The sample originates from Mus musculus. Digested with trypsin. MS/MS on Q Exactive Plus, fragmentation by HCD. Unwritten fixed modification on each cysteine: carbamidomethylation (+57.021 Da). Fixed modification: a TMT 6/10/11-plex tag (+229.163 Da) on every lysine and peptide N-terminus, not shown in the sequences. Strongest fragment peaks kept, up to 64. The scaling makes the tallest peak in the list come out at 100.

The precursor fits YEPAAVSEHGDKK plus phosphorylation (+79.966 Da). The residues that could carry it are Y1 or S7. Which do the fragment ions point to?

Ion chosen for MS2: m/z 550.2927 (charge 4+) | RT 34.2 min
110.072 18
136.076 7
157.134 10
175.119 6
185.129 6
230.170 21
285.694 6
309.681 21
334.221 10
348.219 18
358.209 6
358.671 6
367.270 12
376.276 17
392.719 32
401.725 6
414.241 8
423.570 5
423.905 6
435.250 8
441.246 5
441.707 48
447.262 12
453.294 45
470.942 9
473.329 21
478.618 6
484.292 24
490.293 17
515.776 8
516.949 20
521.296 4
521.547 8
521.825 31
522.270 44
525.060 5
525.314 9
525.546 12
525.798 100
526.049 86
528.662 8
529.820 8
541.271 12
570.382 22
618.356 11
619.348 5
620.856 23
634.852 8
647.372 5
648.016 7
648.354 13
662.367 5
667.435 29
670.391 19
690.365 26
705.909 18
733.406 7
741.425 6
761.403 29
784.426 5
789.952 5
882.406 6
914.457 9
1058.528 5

It sits on S7: YEPAAVS(+79.97)EHGDKK. The evidence from b2 at 522.270, b4 at 690.365 and b5 at 761.403 fits S7 and not Y1.

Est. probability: 99%
Annotation: {"y1": 376.28, "y2^2": 367.27, "y4^2": 453.29, "y5^2": 521.83, "y5^3": 348.22, "b2": 522.27, "b4": 690.37, "b5": 761.40, "y7-98^2": 620.86, "y8-98^2": 670.39, "y9-98^2": 705.91, "y10-98^2": 741.43, "y11-98^2": 789.95, "b8-98": 1058.53, "a4": 662.37, "a5": 733.41, "parent-98^4": 525.80, "imm. H": 110.07, "imm. Y": 136.08, "intact tag": 230.17, "parent-98^4+i": 526.05}